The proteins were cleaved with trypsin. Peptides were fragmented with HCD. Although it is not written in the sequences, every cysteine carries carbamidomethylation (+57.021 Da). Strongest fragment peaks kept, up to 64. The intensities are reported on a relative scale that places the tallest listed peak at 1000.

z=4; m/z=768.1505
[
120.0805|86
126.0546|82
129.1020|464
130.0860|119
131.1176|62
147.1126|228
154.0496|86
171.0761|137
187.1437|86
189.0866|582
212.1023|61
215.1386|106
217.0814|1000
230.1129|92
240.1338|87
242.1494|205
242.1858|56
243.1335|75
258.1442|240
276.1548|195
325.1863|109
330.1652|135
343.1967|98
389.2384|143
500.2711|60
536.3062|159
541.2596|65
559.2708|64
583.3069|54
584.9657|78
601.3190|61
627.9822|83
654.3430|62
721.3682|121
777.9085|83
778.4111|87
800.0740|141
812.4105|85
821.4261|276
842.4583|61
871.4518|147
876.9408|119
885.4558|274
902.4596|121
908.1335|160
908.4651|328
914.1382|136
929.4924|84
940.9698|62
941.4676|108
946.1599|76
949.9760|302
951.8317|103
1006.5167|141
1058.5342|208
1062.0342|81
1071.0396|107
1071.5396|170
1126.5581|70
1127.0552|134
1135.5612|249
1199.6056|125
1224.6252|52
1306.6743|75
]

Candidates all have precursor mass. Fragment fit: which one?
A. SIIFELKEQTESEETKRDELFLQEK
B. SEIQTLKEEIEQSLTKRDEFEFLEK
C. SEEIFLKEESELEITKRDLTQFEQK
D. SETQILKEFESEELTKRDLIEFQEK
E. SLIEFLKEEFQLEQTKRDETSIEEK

Which one? B, SEIQTLKEEIEQSLTKRDEFEFLEK.

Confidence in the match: near certain, 99%
Ions assigned: b2 217.0814, a2 189.0866, y1-H2O 129.1020, y15^2+ 949.9760, y13^2+ 821.4261, y14^2+ 885.4558, y18^2+ 1135.5612, y2-H2O 258.1442, y1 147.1126, b9 1058.5342, internal-IQ 242.1494, y2 276.1548, y17^2+ M+1 1071.5396, y4 536.3062, y21^3+ 871.4518, y3 389.2384, y16^2+ 1006.5167, y19^3+ 800.0740, y22^3+ 914.1382, b3 330.1652, y18-NH3^2+ 1127.0552, y19^2+ 1199.6056, y11^2+ 721.3682, y14-NH3^2+ 876.9408, y1-NH3 130.0860, internal-IQT-H2O 325.1863, y7 941.4676, y17^2+ 1071.0396, internal-TL 215.1386, y23^3+ 951.8317, internal-IQT 343.1967, internal-QT 230.1129, y12^2+ M+1 778.4111, internal-TL-CO 187.1437, F immonium 120.0805, y6 812.4105, b8 929.4924, y12^2+ 777.9085, y17-H2O^2+ 1062.0342, internal-EI 243.1335, y21^2+ 1306.6743, y18-H2O^2+ 1126.5581, b5-H2O 541.2596, b5 559.2708, b6-H2O 654.3430, y15-H2O^2+ 940.9698, internal-QT-H2O 212.1023, internal-LKEE 500.2711, internal-LK 242.1858